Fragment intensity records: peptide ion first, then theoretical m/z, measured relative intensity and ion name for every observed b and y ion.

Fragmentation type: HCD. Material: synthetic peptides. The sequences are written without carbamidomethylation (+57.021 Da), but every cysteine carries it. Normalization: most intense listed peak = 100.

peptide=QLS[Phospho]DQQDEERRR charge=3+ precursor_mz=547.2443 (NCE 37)
- [175.1190, 100] y1
- [373.2068, 90] y5^2+
- [558.7789, 76] y8^2+
- [494.7496, 57] y7^2+
- [244.1642, 45] y3^2+
- [430.7203, 45] y6^2+
- [308.6855, 30] y4^2+
- [616.2924, 22] y9^2+

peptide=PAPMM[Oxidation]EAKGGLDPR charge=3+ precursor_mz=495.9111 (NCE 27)
- [272.1717, 100] y2
- [607.7808, 34] b12^2+
- [659.3181, 16] y12^2+
- [169.0972, 14] b2
- [175.1190, 3] y1
- [614.3256, 3] y6
- [694.8367, 3] y13^2+
- [610.7917, 2] y11^2+
- [744.3055, 2] b7
- [673.2684, 1] b6

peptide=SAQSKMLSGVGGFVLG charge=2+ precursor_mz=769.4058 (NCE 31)
- [1103.5514, 100] b12
- [1250.6198, 67] b13
- [189.1234, 64] y2
- [552.2793, 53] b12^2+
- [989.5084, 50] b10
- [746.3865, 46] b7
- [1349.6882, 27] b14
- [625.8135, 26] b13^2+
- [523.7686, 21] b11^2+
- [287.1350, 19] b3
- [633.3025, 18] b6
- [833.4186, 18] b8
- [890.4400, 18] b9
- [159.0764, 16] b2
- [288.1918, 15] y3
- [374.1670, 15] b4
- [495.2579, 14] b10^2+
- [502.2620, 11] b5
- [1046.5299, 10] b11
- [675.3477, 9] b14^2+
- [705.3930, 6] y8
- [549.3031, 5] y6

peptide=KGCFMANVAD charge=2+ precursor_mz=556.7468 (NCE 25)
- [908.4117, 100] b8
- [809.3433, 84] b7
- [454.7095, 68] b8^2+
- [205.0819, 58] y2
- [405.1753, 33] b7^2+
- [134.0448, 27] y1
- [490.2281, 21] b9^2+
- [695.3004, 15] b6
- [624.2632, 10] b5
- [979.4488, 10] b9
- [493.2228, 8] b4
- [304.1503, 5] y3
- [348.1538, 4] b6^2+
- [984.3914, 4] y9
- [418.1932, 3] y4
- [186.1237, 2] b2

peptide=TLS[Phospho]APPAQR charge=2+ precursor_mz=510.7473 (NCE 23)
- [568.3202, 100] y5
- [806.3557, 76] y7
- [215.1390, 55] b2
- [639.3573, 16] y6
- [471.2674, 14] y4
- [284.6637, 11] y5^2+
- [382.1374, 9] b3
- [453.1745, 5] b4
- [175.1190, 4] y1
- [460.2235, 4] y8^2+
- [403.6815, 3] y7^2+
- [303.1775, 2] y2
- [374.2146, 1] y3

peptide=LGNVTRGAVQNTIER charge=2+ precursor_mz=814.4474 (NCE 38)
- [175.1190, 100] y1
- [987.5218, 85] y9
- [285.1557, 62] b3
- [868.4999, 31] b9
- [996.5585, 31] b10
- [760.3948, 23] y6
- [859.4632, 23] y7
- [1110.6014, 23] b11
- [1453.7758, 23] b14
- [171.1128, 15] b2
- [632.3362, 15] y5
- [641.3729, 15] b6
- [1211.6492, 15] b12
- [304.1616, 8] y2
- [384.2242, 8] b4
- [498.7829, 8] b10^2+
- [518.2933, 8] y4
- [555.8044, 8] b11^2+
- [622.8389, 8] y11^2+
- [769.4315, 8] b8
- [930.5003, 8] y8

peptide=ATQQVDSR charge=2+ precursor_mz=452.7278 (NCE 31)
- [262.1510, 100] y2
- [604.3049, 67] y5
- [732.3635, 44] y6
- [476.2463, 38] y4
- [377.1779, 31] y3
- [173.0921, 18] b2
- [175.1190, 18] y1
- [301.1506, 1] b3
- [366.6854, 1] y6^2+
- [833.4112, 1] y7

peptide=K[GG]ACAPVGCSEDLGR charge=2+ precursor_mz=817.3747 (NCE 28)
- [1089.4994, 100] y10
- [545.2501, 38] b4
- [1320.5671, 37] y12
- [893.3782, 23] y8
- [1160.5365, 22] y11
- [474.2129, 15] b3
- [345.2245, 14] y3
- [314.1823, 11] b2
- [676.3260, 10] y6
- [741.3712, 8] b6
- [460.2514, 7] y4
- [232.1404, 6] y2
- [1289.5249, 6] b11
- [1391.6042, 6] y13
- [175.1190, 5] y1
- [992.4466, 4] y9

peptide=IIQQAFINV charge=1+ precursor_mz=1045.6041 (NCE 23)
- [701.3981, 100] b6
- [814.4822, 92] b7
- [554.3297, 51] b5
- [928.5251, 24] b8
- [483.2926, 14] b4
- [819.4359, 14] y7
- [691.3774, 11] y6
- [355.2340, 8] b3
- [563.3188, 5] y5
- [492.2816, 3] y4
- [232.1292, 2] y2
- [227.1754, 1] b2
- [345.2133, 1] y3

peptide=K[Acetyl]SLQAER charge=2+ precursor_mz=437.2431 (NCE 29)
- [703.3734, 100] y6
- [616.3413, 86] y5
- [503.2572, 42] y4
- [258.1448, 31] b2
- [375.1987, 30] y3
- [175.1190, 18] y1
- [371.2289, 10] b3
- [304.1616, 6] y2
- [499.2875, 4] b4